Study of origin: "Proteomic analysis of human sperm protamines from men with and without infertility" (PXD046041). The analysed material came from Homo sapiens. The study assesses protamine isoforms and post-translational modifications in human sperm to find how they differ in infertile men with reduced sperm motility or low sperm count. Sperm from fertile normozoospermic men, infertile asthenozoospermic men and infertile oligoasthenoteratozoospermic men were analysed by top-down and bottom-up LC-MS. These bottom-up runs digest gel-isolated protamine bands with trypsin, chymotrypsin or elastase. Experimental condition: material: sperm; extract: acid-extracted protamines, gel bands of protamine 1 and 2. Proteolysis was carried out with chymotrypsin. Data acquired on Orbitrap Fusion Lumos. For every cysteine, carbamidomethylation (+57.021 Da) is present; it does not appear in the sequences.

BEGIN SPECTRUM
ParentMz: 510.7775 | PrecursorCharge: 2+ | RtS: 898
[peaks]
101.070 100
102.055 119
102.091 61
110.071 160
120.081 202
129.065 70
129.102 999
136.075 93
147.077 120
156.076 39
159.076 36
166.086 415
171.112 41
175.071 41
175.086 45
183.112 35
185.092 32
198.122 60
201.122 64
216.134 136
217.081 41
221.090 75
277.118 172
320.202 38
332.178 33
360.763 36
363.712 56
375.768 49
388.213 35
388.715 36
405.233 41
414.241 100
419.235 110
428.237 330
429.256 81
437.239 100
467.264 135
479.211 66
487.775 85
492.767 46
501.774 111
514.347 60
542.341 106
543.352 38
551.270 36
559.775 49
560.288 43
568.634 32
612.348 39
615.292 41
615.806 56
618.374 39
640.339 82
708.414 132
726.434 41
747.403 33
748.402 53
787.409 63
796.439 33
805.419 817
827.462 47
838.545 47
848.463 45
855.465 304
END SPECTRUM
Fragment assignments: y1 at 166.09, y4 at 479.21, y6 at 748.40, y7 at 805.42, y8²⁺ at 467.26, b2 at 216.13, b4 at 429.26, b5 at 542.34, b6²⁺ at 320.20, b7 at 726.43, b7²⁺ at 363.71, b8 at 855.47, b8²⁺ at 428.24, y2-H2O at 277.12, y7-H2O at 787.41, b2-H2O at 198.12, b7-H2O at 708.41, b8-H2O²⁺ at 419.24, a5 at 514.35, precursor-H2O²⁺ at 501.77, int PS at 185.09, int SE at 217.08, immonium E at 102.06, immonium F at 120.08
Top hit: SKGRLPSEF
Posterior probability: 99%
Modifications: none; Cleavages seen: 8 of 8; Protein: Semenogelin-1 (SEMG1, P04279); Residues: 28-36; Organism: Homo sapiens; Measured neutral mass: 1019.540 Da; Specificity: one end was not made by the enzyme; Order not fixed by the main ion series: none